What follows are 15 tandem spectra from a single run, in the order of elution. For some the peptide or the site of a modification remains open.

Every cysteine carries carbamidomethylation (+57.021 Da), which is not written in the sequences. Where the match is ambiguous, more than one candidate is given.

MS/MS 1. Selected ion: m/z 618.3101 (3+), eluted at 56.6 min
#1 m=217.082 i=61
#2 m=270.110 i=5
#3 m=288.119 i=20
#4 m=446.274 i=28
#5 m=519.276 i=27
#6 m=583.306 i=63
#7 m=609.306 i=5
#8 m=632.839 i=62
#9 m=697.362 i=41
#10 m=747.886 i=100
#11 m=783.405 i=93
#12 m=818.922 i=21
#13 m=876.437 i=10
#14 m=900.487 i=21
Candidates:
  TN[Deamidated]AATEVGAHGGPKDGTLR, very high, 98%
Elemental formula: C76H125N25O29
Monoisotopic mass: 1851.9075 Da
Intensity explained: 99%
Bond coverage: 10 of 18
What each peak is: b2 = 217.082 | b3-H2O = 270.110 | b3 = 288.119 | y4 = 446.274 | y10(2+) = 519.276 | y12(2+) = 583.306 | y13(2+) = 632.839 | y14(2+) = 697.362 | y15(2+) = 747.886 | y16(2+) = 783.405 | y17(2+) = 818.922 | y18(2+) = 876.437 | y9 = 900.487

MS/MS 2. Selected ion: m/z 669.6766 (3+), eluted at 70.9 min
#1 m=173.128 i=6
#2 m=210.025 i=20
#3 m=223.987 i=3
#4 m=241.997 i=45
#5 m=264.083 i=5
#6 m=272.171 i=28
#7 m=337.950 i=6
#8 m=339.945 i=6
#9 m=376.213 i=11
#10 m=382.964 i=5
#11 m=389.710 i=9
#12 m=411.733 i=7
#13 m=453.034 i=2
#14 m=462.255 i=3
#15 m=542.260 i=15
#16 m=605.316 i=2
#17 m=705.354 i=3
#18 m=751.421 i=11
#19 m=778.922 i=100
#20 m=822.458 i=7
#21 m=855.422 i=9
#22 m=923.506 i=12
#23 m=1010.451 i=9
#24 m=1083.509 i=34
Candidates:
  ARLPAGGQATPMSYTGKDGK selected as M+1, high, 85%
Elemental formula: C85H140N26O28S
Monoisotopic mass: 2005.0051 Da
Intensity explained: 31%
Bond coverage: 5 of 19
What each peak is: b8(2+) = 376.213 | b9(2+) = 411.733 | b10(2+) = 462.255 | y10(2+) = 542.260 | y6 = 605.316 | b8 = 751.421 | b9 = 822.458 | y8 = 855.422 | b10 = 923.506 | y10 = 1083.509

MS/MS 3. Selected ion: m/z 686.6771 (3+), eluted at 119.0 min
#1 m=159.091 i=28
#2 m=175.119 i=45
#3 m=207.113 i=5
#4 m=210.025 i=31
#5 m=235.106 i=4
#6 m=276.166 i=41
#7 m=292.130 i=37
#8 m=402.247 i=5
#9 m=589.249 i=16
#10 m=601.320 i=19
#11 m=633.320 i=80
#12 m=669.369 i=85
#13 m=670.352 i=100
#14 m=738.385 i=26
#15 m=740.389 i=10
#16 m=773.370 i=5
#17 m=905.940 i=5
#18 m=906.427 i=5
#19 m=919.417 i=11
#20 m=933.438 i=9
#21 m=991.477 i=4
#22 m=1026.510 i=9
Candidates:
  AYGIASTGAPPM[Oxidation]SVPHLDTR selected as M+1, high, 90%
Elemental formula: C89H141N25O29S
Monoisotopic mass: 2056.0048 Da
Intensity explained: 44%
Bond coverage: 6 of 19
What each peak is: y1 = 175.119 | a2 = 207.113 | b2 = 235.106 | y2 = 276.166 | b3 = 292.130 | y11-CH4SO(2+) = 601.320 | y11(2+) = 633.320 | y6 = 738.385

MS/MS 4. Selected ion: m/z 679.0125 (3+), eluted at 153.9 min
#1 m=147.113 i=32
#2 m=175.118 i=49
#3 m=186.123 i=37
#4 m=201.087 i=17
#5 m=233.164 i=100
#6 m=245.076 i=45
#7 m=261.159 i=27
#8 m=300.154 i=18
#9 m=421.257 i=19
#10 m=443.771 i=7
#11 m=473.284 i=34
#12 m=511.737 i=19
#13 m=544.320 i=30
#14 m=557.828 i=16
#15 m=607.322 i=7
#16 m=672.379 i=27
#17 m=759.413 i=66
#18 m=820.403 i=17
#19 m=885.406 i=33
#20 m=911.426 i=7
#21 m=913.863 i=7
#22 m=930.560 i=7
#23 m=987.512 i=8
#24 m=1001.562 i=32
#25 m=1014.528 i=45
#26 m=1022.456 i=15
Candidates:
  VNGVEAYAATADLSQAGLQR selected as M+1, moderate, 80%
  VN[Deamidated]GVEAYAATADLSQAGLQR, very low, 10%
A deamidated peptide is hard to tell from a heavier isotope of the unmodified one.
What each peak is, taking the likeliest candidate: y1 = 175.118 | a2 = 186.123 | internal-VEA = 300.154 | y4 = 473.284 | y5 = 544.320 | y6 = 672.379 | y7 = 759.413 | y9 = 987.512

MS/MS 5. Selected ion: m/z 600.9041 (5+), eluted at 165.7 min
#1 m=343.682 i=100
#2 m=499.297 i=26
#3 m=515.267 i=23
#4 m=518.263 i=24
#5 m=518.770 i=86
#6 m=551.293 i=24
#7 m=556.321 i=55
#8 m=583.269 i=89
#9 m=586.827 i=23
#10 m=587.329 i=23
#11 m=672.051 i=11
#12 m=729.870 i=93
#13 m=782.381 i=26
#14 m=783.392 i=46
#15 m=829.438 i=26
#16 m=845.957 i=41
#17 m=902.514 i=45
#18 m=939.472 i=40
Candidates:
  TGRSPADRFIVEEPSTQDAISWGPINR selected as M+1, low, 55%
What each peak is: y4 = 499.297 | b10(2+) = 551.293 | y5 = 556.321 | b13(2+) = 729.870 | y7 = 829.438

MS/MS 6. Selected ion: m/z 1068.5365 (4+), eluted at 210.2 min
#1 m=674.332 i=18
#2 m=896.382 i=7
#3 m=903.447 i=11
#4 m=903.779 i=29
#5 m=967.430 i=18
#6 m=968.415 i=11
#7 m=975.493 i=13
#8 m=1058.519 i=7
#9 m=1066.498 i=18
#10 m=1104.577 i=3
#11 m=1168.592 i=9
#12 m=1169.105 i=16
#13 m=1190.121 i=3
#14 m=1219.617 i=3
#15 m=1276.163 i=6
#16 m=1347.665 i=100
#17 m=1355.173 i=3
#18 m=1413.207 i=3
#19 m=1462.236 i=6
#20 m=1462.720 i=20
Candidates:
  SKPPFPAAVGVWGKPTCVNNVETLCNVPAIVANGNDWYK selected as M+1, low, 45%
  SKPPFPAAVGVWGKPTCVN[Deamidated]NVETLCNVPAIVANGNDWYK, very low, 5%
  SKPPFPAAVGVWGKPTCVNN[Deamidated]VETLCNVPAIVANGNDWYK, very low, 5%
A deamidated peptide is hard to tell from a heavier isotope of the unmodified one.
What each peak is, taking the likeliest candidate: y12(2+) = 674.332 | y7 = 896.382 | y8 = 967.430 | y9 = 1066.498 | b22(2+) = 1168.592 | y12 = 1347.665 | b27(2+) = 1462.236

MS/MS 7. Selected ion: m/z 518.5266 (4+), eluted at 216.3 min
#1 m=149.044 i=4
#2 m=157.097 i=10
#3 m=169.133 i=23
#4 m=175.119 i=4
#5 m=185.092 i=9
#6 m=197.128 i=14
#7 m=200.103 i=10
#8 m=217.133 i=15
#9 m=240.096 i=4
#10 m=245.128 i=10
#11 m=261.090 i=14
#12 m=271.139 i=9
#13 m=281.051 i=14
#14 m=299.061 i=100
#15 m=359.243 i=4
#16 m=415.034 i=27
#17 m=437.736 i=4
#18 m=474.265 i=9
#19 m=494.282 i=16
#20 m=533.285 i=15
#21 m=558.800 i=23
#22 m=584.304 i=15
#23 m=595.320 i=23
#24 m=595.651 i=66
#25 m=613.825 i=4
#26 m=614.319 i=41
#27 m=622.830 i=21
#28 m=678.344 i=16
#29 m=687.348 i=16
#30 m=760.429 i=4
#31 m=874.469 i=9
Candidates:
  AQALAEIEQELNSAKDALR selected as M+1, very high, 99%
Elemental formula: C87H148N26O32
Monoisotopic mass: 2069.0753 Da
Intensity explained: 37%
Bond coverage: 12 of 18
What each peak is: y1 = 175.119 | b2 = 200.103 | b3 = 271.139 | y3 = 359.243 | y8(2+) = 437.736 | y4 = 474.265 | y9(2+) = 494.282 | y10(2+) = 558.800 | b6 = 584.304 | y11-H2O(2+) = 613.825 | y11-NH3(2+) = 614.319 | y11(2+) = 622.830 | y12-H2O(2+) = 678.344 | y12(2+) = 687.348 | y7 = 760.429 | y8 = 874.469

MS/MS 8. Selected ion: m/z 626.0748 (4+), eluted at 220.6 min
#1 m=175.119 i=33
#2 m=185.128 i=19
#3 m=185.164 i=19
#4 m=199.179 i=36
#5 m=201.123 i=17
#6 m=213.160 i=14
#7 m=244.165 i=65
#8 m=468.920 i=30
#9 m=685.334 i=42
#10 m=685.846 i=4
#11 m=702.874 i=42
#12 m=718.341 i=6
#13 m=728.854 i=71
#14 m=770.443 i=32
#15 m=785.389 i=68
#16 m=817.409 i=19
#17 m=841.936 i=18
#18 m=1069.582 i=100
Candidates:
  LGGDEFVVLLSGLEGSREHVEEK selected as M+2, low, 60%
What each peak is: y12(2+) = 685.334 | b7 = 718.341 | y13(2+) = 728.854 | y14(2+) = 785.389 | b8 = 817.409 | y15(2+) = 841.936

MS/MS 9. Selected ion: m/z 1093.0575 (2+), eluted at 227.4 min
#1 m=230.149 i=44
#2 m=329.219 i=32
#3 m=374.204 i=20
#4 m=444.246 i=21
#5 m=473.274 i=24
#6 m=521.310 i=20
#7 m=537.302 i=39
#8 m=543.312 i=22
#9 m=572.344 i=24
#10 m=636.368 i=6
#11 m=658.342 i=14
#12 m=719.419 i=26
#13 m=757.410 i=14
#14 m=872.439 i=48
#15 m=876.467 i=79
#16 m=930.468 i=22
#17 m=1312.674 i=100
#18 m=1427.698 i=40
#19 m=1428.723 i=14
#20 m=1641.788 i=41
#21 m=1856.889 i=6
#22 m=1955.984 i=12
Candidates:
  TKVDVDVDPWVYMVGLGYK selected as M+1, high, 90%
  TKVDVDVDPWVYMVGIGYK selected as M+1, very low, 5%
These differ only by I and L, which have the same mass.
Elemental formula: C102H154N22O29S
Monoisotopic mass: 2183.0973 Da
Intensity explained: 67%
Bond coverage: 10 of 18
What each peak is, taking the likeliest candidate: b2 = 230.149 | b3 = 329.219 | b4 = 444.246 | y5 = 537.302 | b5 = 543.312 | y6 = 636.368 | b6 = 658.342 | b7 = 757.410 | b8 = 872.439 | y8 = 930.468 | y11 = 1312.674 | y12 = 1427.698 | y14 = 1641.788 | b17-H2O = 1856.889

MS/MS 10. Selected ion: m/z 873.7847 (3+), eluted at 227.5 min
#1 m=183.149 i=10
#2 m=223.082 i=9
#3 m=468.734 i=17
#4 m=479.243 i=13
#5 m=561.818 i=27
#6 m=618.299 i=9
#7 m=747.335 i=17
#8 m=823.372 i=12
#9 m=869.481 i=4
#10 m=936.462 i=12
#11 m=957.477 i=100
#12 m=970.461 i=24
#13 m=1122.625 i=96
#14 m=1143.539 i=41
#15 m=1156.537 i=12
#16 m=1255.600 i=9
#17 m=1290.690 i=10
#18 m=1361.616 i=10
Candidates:
  HTPCEVVLLDISMPGVNGLEAIPR selected as M+2, low, 60%
What each peak is: b8(2+) = 468.734 | y11(2+) = 561.818 | b7 = 823.372 | y8 = 869.481 | b8 = 936.462 | y11 = 1122.625

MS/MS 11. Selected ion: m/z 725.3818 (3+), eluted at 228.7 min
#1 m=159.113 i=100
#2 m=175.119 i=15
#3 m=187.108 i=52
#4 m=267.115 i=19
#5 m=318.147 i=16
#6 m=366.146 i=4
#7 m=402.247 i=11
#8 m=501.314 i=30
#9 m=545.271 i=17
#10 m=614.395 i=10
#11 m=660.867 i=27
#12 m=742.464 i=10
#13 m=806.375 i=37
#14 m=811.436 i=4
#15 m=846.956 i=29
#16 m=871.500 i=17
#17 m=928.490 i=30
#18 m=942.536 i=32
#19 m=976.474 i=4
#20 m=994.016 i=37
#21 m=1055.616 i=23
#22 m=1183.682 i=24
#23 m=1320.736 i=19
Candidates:
  SVMYAMAVHQLAEQLVQVR selected as M+1, very high, 99%
Elemental formula: C95H157N27O27S2
Monoisotopic mass: 2172.1184 Da
Intensity explained: 86%
Bond coverage: 14 of 18
What each peak is: a2 = 159.113 | y1 = 175.119 | b2 = 187.108 | b3 = 318.147 | internal-MYA = 366.146 | y3 = 402.247 | y4 = 501.314 | y5 = 614.395 | y11(2+) = 660.867 | y6 = 742.464 | y14(2+) = 811.436 | y15(2+) = 846.956 | y7 = 871.500 | y16(2+) = 928.490 | y8 = 942.536 | y17(2+) = 994.016 | y9 = 1055.616 | y10 = 1183.682 | y11 = 1320.736

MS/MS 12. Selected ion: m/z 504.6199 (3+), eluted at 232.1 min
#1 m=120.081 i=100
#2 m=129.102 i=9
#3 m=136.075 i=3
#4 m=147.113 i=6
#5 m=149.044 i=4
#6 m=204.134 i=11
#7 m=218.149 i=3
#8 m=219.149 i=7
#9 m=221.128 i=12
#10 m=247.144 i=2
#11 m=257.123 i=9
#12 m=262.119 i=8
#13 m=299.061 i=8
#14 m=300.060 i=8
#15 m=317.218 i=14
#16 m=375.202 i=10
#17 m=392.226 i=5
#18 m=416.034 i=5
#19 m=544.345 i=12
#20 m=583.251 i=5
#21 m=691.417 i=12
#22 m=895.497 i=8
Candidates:
  VFQQIGFFNILGK selected as M+1, very high, 99%
Elemental formula: C74H111N17O17
Monoisotopic mass: 1509.8344 Da
Intensity explained: 79%
Bond coverage: 8 of 12
What each peak is: imm(F) = 120.081 | y1-H2O = 129.102 | y1 = 147.113 | y2 = 204.134 | a2 = 219.149 | b2 = 247.144 | internal-QQ = 257.123 | internal-FN = 262.119 | y3 = 317.218 | b3 = 375.202 | y5 = 544.345 | y6 = 691.417 | y8 = 895.497

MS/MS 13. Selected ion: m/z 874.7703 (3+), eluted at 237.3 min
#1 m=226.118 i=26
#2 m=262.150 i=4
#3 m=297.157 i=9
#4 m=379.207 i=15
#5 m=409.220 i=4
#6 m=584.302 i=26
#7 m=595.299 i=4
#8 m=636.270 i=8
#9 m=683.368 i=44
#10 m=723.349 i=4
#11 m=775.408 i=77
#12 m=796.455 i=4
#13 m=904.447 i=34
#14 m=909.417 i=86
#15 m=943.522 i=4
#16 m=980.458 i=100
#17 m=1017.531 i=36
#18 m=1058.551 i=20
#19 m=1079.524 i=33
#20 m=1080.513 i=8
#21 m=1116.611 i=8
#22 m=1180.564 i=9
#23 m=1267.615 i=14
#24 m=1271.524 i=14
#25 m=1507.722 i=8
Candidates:
  VGGAADLVLFDPQASTVAGEQWFSR selected as M+1, very high, 98%
Elemental formula: C118H177N31O37
Monoisotopic mass: 2620.2922 Da
Intensity explained: 65%
Bond coverage: 14 of 24
What each peak is: internal-PQ = 226.118 | y2 = 262.150 | internal-PQA = 297.157 | y3 = 409.220 | b7 = 584.302 | y4 = 595.299 | b8 = 683.368 | y5 = 723.349 | b9 = 796.455 | y7 = 909.417 | b10 = 943.522 | y8 = 980.458 | b11 = 1058.551 | y9 = 1079.524 | y10 = 1180.564 | y11 = 1267.615

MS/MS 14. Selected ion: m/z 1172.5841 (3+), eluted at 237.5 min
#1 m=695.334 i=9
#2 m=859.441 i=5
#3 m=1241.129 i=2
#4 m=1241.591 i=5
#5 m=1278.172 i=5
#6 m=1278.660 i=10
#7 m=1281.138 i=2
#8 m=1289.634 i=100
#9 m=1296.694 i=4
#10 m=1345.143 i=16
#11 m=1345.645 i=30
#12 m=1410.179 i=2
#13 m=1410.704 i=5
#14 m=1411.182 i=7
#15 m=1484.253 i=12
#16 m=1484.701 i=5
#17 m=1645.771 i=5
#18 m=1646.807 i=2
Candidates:
  IAEAYFLQPPSVMQGHVGLDCLLDEAYLAHR selected as M+2, low, 60%
What each peak is: b6 = 695.334 | y7 = 859.441 | y22(2+) = 1241.129 | y23-NH3(2+) = 1281.138 | y23(2+) = 1289.634 | y24-NH3(2+) = 1345.143 | y24-NH3(2+) isotope = 1345.645 | y25(2+) = 1410.179 | y14 = 1645.771

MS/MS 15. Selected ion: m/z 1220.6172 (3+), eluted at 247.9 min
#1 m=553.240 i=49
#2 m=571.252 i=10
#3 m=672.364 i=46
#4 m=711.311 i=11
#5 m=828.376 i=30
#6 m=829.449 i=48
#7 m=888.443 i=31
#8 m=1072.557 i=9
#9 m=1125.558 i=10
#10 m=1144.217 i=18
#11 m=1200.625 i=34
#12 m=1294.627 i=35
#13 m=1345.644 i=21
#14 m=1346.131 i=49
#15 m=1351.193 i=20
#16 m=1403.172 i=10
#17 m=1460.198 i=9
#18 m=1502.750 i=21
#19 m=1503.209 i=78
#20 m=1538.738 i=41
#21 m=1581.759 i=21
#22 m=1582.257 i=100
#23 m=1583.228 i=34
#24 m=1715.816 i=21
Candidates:
  QFGPSASAVILPEGQSQQTSFANLGAALSEPDTAIR selected as M+1, low, 60%
What each peak is: b6-NH3 = 571.252 | y6 = 672.364 | b9-NH3 = 828.376 | y8 = 888.443 | y10 = 1072.557 | y12 = 1200.625 | y25(2+) = 1294.627 | y26(2+) = 1351.193

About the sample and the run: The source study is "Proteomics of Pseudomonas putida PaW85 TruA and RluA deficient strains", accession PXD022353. The sample was sourced from Pseudomonas putida KT2440. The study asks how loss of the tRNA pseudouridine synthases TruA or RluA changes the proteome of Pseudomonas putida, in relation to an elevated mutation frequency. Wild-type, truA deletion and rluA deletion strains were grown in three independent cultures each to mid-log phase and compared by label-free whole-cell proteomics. Recorded for this sample: strain: PaW85 (KT2440 isogenic); material: whole cells; genotype: truA deletion; medium: M9 glucose + casamino acids; time: mid-log phase. Enzyme used for proteolysis: trypsin. Acquired on LTQ Orbitrap XL.